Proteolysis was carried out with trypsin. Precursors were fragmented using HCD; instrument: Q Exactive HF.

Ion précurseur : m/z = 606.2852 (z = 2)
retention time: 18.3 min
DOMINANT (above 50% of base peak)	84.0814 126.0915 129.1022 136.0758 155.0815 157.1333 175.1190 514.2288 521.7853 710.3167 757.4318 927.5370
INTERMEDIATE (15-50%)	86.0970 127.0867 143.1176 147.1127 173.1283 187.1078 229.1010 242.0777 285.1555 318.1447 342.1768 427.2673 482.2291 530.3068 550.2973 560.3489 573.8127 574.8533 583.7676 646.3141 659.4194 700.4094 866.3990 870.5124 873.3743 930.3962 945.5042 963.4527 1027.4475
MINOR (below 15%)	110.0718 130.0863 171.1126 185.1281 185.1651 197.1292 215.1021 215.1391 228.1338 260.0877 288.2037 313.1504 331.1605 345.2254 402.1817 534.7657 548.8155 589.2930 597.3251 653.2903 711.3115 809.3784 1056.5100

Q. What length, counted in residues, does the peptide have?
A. It has 13 residues.

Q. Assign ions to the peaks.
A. 147.1127 y1 +K, 653.2903 y7, 710.3167 y8 +G, 873.3743 y9 +Y, 930.3962 y10 +G, 1027.4475 y11 +P, 514.2288 y11 2+, 185.1281 b2 +AI, 129.1022 y1-H2O, 130.0863 y1-NH3, 589.2930 y7-CH4SO, 318.1447 y7-H2O 2+, 646.3141 y8-CH4SO, 809.3784 y9-CH4SO, 866.3990 y10-CH4SO, 963.4527 y11-CH4SO, 482.2291 y11-CH4SO 2+, 157.1333 a2, 84.0814 imm K-NH3, 86.0970 imm L/I, 136.0758 imm Y

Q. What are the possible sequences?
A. AIPGYGGGM(+15.99)SSAK [confident]

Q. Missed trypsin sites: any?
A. None present.

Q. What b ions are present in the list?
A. b2.

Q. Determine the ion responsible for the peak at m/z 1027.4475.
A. The peak at m/z 1027.4475 comes from y11, that is, the last 11 residues (PGYGGGMSSAK), charge 1+.

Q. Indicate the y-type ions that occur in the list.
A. y1, y7, y8, y9, y10 and y11.